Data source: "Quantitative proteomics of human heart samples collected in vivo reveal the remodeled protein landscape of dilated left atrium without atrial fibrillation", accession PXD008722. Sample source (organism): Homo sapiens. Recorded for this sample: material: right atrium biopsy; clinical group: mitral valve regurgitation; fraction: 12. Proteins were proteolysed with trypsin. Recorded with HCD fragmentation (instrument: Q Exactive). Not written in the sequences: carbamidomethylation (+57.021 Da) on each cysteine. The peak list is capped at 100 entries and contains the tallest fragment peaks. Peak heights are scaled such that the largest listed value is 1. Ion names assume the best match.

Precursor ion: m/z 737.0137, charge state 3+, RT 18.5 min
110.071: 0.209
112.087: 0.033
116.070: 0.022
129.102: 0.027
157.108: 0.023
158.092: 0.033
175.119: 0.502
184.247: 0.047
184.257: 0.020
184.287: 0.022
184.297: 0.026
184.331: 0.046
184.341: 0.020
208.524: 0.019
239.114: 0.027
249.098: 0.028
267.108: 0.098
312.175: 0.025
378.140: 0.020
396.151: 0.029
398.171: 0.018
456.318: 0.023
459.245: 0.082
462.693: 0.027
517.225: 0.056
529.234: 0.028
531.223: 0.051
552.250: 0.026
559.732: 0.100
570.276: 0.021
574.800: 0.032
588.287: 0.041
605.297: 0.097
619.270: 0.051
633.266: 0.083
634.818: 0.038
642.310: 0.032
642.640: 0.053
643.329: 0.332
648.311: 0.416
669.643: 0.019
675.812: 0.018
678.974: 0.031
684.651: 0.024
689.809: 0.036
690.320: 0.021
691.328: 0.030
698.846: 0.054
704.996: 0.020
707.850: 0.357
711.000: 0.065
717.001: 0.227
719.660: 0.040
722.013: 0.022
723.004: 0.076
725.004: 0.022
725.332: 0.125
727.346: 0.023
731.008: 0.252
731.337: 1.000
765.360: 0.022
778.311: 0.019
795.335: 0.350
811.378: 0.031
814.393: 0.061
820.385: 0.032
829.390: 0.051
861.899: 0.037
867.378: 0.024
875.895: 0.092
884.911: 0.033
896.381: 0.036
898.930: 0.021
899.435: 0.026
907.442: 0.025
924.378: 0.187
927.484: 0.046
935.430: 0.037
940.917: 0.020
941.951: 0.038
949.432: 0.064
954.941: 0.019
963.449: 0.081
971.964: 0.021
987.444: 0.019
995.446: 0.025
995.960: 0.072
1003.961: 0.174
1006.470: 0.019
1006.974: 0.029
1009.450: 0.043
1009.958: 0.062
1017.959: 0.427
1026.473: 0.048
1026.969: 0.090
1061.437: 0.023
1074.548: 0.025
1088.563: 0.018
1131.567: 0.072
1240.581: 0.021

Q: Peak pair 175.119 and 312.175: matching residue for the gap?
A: The two peaks differ by 137.056; this matches histidine (H), residue mass 137.059.

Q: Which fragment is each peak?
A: y1 at 175.119 | y2 at 312.175 | y3 at 459.245 | y4 at 588.287 | y9(2+) at 574.800 | y10(2+) at 643.329 | y11(2+) at 707.850 | y12(2+) at 765.360 | y13(2+) at 829.390 | y14(2+) at 907.442 | y14(3+) at 605.297 | y15(2+) at 971.964 | y15(3+) at 648.311 | y16(3+) at 691.328 | b2 at 267.108 | b3 at 396.151 | b4 at 552.250 | b6 at 795.335 | b6(2+) at 398.171 | b7 at 924.378 | b7(2+) at 462.693 | b8 at 1061.437 | b8(2+) at 531.223 | b9(2+) at 559.732 | b10(2+) at 633.266 | b11(2+) at 689.809 | b13(2+) at 811.378 | b14(2+) at 875.895 | b15(2+) at 949.432 | b16(2+) at 1017.959 | y1-H2O at 157.108 | y1-NH3 at 158.092 | y4-H2O at 570.276 | y6-NH3 at 814.393 | y7-NH3 at 927.484 | y8-NH3 at 1074.548 | y9-NH3 at 1131.567 | y10-NH3(2+) at 634.818 | y11-H2O(2+) at 698.846 | y13-H2O(2+) at 820.385 | y14-NH3(2+) at 898.930 | y15-NH3(2+) at 963.449 | b2-H2O at 249.098 | b3-H2O at 378.140 | b6-NH3 at 778.311 | b14-NH3(2+) at 867.378 | b15-NH3(2+) at 940.917 | b16-NH3(2+) at 1009.450 | a2 at 239.114 | a7 at 896.381 | precursor-H2O(3+) at 731.008 | precursor-NH3(3+) at 731.337 | internal ERQD at 529.234 | immonium H at 110.071 | immonium R-NH3 at 112.087 | y14-NH3(2+) 13C at 899.435 | b16-NH3(2+) 13C at 1009.958

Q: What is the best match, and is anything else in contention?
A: HEERQDEHGFISREFHR [0.99]